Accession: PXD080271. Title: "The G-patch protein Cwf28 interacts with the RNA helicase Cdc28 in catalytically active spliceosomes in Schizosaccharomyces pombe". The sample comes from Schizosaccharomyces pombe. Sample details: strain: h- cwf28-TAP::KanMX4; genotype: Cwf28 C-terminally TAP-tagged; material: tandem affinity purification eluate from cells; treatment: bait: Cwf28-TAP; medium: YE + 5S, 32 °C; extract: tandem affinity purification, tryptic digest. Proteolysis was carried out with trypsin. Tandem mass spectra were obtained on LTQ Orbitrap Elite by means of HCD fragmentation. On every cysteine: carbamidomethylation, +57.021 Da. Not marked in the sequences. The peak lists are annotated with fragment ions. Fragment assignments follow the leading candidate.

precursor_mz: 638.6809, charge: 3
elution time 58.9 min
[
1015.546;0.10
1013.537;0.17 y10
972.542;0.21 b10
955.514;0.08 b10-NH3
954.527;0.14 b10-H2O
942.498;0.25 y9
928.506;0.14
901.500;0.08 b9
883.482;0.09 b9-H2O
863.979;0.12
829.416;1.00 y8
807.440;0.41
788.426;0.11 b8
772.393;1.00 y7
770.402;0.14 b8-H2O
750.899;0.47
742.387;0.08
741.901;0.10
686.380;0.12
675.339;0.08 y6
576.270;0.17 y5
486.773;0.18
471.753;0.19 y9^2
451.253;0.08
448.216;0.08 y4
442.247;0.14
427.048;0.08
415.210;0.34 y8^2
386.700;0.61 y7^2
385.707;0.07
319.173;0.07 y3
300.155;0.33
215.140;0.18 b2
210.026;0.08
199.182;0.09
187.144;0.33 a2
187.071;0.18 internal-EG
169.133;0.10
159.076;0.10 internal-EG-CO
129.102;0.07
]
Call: TLTANVTSLALGPVQEGSR (prob. 99%)
Modifications: none
Precursor mass error: -0.5 ppm
Intensity explained: 67%
Backbone bonds with an ion: 10 of 18
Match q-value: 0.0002
Protein: Pre-mRNA-splicing factor prp12 (prp12, Q9UTT2)
Protein positions: 610-628
Stretches of unproven order: T1-L2, T3-S8, G17-R19